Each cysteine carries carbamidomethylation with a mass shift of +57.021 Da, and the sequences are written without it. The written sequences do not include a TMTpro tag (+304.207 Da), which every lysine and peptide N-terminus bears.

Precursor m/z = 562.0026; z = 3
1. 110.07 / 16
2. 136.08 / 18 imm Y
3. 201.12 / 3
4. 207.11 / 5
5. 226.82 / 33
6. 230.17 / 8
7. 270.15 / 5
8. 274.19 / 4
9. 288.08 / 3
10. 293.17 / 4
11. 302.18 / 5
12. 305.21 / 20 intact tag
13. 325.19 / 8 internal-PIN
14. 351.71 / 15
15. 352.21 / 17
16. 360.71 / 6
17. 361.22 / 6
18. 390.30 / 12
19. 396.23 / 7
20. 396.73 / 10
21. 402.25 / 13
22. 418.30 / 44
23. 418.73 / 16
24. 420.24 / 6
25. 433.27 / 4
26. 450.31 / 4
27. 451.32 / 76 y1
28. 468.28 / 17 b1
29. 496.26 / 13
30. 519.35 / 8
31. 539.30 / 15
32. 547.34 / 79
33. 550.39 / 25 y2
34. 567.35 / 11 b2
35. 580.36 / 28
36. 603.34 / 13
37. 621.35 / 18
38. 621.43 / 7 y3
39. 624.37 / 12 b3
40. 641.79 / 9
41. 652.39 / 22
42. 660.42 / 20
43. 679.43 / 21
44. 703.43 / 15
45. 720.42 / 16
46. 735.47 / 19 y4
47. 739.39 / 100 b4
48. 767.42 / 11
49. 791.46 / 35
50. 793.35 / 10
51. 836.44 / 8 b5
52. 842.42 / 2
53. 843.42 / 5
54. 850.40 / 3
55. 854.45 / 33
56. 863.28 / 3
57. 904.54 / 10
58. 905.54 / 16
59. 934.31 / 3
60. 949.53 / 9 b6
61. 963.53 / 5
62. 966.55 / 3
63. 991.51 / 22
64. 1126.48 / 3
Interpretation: YVGDPINAVK (prob. 99%)
Chemical formula: C65[13C]14H128N14[15N]4O21
Monoisotopic mass: 1682.9853 Da
Precursor error: +0.4 ppm
Matched intensity: 32%
Observed mass: 1682.986 Da
Probable second peptide in the scan: QSTVALVVEK (3+, m/z 561.35): y2 580.36, b3 621.35, y3 679.43, b4 720.42, b5 791.46, b6 904.54

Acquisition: The origin of the sample is Bdellovibrio bacteriovorus HD100. Recorded for this sample: strain: HD100 and K-12 MG1655; material: cell pellet; genotype: wild type; medium: Ca/HEPES buffer. The proteins had been digested by trypsin. Note that the instrument was Orbitrap Fusion Lumos.